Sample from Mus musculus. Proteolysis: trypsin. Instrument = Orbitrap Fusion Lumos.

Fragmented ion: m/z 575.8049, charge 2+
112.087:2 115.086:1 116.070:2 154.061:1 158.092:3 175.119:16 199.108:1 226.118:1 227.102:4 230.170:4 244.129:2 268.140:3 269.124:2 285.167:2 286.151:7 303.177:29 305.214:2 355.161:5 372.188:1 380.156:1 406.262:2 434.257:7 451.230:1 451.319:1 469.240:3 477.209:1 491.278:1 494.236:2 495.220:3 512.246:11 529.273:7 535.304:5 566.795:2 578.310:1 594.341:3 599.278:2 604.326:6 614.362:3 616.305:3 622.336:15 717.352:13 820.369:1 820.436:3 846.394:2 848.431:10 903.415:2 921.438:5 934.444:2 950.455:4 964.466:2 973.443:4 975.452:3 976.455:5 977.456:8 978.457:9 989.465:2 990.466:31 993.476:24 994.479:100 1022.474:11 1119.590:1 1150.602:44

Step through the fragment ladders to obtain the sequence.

The neutral mass calculated from the precursor m/z 575.8049 and charge 2+ is 1149.595 Da.

y series read C-terminus first; origin at water plus a proton (19.018):
y1 175.119: +156.101 = R
y2 303.177: +128.058 = Q
y4 529.273: +226.096 = possibly E + P (order not shown)
y5 616.305: +87.032 = S
y6 717.352: +101.047 = T
Between the last y ion and the whole peptide (MH+): 433.25 = E with the terminal +304.21

b series read N-terminus first; origin at a proton (1.007):
b1 434.257: +433.250 = E with the terminal +304.21
b2 535.304: +101.047 = T
b3 622.336: +87.032 = S
b5 848.431: +226.095 = possibly E + P (order not shown)
MH+ minus water minus the last b ion: 284.16 = possibly Q + R (order not shown)

Combined: (+304.21)-ETS<226.095>QR. These steps give only the mass of each gap.

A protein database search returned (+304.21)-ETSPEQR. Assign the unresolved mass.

PE weighs 226.095, for the gap of 226.095.
The whole peptide comes to 1149.595 Da, against 1149.595 measured.

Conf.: 0.99
Assignments:
m/z 175.119: y1
m/z 303.177: y2
m/z 529.273: y4
m/z 616.305: y5
m/z 717.352: y6
m/z 434.257: b1
m/z 535.304: b2
m/z 622.336: b3
m/z 848.431: b5
m/z 158.092: y1-NH3
m/z 285.167: y2-H2O
m/z 286.151: y2-NH3
m/z 512.246: y4-NH3
m/z 599.278: y5-NH3
m/z 604.326: b3-H2O
m/z 406.262: a1
m/z 594.341: a3
m/z 820.436: a5
m/z 566.795: prec-H2O²⁺
m/z 1150.602: prec
m/z 355.161: internal PEQ
m/z 112.087: R-NH3 immonium
m/z 305.214: tag ion